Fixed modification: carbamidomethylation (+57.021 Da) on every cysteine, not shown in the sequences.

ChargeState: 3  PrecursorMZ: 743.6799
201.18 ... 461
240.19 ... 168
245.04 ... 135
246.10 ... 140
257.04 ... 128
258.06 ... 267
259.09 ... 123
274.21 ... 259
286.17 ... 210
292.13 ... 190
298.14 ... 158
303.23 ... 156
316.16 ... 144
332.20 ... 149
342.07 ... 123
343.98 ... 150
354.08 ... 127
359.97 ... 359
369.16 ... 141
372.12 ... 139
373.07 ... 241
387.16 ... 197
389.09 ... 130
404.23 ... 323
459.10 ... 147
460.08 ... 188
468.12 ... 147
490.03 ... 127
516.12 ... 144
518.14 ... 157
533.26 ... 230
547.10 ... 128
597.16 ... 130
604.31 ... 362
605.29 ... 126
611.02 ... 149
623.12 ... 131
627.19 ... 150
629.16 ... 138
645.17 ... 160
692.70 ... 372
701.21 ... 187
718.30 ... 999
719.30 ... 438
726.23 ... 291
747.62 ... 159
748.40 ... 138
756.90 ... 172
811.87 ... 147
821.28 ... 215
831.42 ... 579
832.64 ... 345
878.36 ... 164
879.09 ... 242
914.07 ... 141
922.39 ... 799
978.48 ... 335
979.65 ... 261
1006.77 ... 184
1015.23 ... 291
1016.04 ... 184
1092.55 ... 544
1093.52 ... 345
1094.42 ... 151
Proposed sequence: AEWSDEQYQNFINAETKR (99%)
PTMs: none | Chemical formula: C97H141N27O34 | Precursor mass error: +2.0 ppm | Intensity explained: 48% | Bond coverage: 12 of 17 | Source protein: 5-methyltetrahydropteroyltriglutamate--homocysteine methyltransferase (metE, P80877) | Position in protein: 454-471 | Species: Bacillus subtilis | Observed mass: 2228.018 Da
Assignments:
y2: 303.23
y3: 404.23
y4: 533.26
y5: 604.31
y7: 831.42
y8: 978.48
y9: 1092.55
y9++: 547.10
y10++: 611.02
y11++: 692.70
y14++: 878.36
y15++: 922.39
y16++: 1015.23
b2: 201.18
b3: 387.16
y2-NH3: 286.17
b3-H2O: 369.16
y6 or b6: 718.30
y5 13C: 605.29
y8 13C: 979.65
y9 13C: 1093.52

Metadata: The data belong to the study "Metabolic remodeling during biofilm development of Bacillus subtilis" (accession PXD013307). The origin of the sample is Bacillus subtilis subsp. subtilis NCIB 3610 = ATCC 6051 = DSM 10. Sample conditions: strain: NCIB 3610; material: pellicle biofilm cells; time: 32 h. Enzymatic digestion was performed using trypsin. The data were collected using HCD fragmentation. The fragment scans are low resolution (about ±0.5 m/z).